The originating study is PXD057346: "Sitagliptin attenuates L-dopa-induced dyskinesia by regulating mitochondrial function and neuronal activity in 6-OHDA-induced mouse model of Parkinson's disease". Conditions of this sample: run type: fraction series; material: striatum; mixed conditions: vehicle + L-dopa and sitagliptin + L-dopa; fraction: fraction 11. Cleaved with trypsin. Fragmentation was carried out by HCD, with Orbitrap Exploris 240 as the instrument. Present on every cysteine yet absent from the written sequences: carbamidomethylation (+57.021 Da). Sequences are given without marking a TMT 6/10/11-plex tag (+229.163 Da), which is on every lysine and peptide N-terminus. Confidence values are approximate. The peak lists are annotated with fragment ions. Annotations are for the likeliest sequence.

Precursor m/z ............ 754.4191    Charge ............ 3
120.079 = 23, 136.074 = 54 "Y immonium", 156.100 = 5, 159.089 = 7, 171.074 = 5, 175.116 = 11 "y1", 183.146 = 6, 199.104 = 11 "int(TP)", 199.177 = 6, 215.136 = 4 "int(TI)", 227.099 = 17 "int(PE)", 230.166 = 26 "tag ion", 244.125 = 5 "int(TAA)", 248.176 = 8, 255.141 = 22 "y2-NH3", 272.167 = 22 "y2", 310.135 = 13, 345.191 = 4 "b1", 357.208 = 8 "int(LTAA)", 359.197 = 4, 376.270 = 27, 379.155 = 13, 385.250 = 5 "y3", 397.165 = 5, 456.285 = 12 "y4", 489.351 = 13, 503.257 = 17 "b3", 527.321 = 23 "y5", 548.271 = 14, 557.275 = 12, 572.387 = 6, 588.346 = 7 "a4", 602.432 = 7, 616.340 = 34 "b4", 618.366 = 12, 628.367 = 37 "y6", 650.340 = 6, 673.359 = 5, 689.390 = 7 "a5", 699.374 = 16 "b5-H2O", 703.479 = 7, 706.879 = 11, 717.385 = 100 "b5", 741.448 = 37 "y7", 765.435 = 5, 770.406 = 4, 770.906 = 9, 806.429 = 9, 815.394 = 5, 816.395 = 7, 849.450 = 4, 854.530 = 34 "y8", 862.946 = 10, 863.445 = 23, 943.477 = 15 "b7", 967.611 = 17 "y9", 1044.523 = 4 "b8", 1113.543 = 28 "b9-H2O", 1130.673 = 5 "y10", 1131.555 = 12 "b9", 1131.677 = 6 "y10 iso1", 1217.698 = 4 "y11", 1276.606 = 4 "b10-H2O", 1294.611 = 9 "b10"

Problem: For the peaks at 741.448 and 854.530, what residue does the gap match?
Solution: The gap amounts to 113.082; the matching residue is leucine or isoleucine (L/I) at residue mass 113.084.

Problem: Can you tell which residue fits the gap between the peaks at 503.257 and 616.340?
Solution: For a gap of 113.083, the match is leucine or isoleucine (L/I), with residue mass 113.084.

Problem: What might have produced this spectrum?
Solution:
#1 DGTITPETSYIILTAAIPR	high